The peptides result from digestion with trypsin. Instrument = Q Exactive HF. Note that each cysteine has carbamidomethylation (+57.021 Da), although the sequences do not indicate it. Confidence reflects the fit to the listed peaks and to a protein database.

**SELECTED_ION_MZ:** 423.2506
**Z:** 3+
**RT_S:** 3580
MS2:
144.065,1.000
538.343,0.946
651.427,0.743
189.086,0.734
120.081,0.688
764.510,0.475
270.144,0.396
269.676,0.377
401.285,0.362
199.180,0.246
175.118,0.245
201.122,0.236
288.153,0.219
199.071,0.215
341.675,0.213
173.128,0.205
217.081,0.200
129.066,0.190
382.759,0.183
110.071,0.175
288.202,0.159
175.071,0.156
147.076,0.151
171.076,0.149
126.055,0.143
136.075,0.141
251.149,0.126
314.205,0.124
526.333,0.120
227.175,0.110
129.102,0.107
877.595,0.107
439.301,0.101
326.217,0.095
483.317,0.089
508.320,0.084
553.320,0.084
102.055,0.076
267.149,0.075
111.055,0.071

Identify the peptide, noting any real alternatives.
DTSSLLIHLIR
Conf.: confident, 99%

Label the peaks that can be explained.
110.071 is imm. H, 147.076 is int SS-CO, 173.128 is int SL-CO, 175.071 is int SS, 175.118 is y1, 189.086 is a2, 199.071 is b2-H2O, 199.180 is int LL-CO, 201.122 is int SL, 217.081 is b2, 227.175 is int LL, 251.149 is int IH, 269.676 is y4^2+, 270.144 is int SSL-H2O, 288.153 is int SSL, 288.202 is y2, 314.205 is int SLL, 326.217 is y5^2+, 382.759 is y6^2+, 401.285 is y3, 439.301 is y7^2+, 526.333 is y9^2+, 538.343 is y4, 651.427 is y5, 764.510 is y6, 877.595 is y7

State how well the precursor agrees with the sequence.
The theoretical value, m/z 423.2505, yields a relative error of +0.3 ppm.

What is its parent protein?
Leucine-rich PPR motif-containing protein, mitochondrial-like (LOC116300072, A0A6P8IET1, Actinia tenebrosa), residues 984 to 994.

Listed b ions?
b2.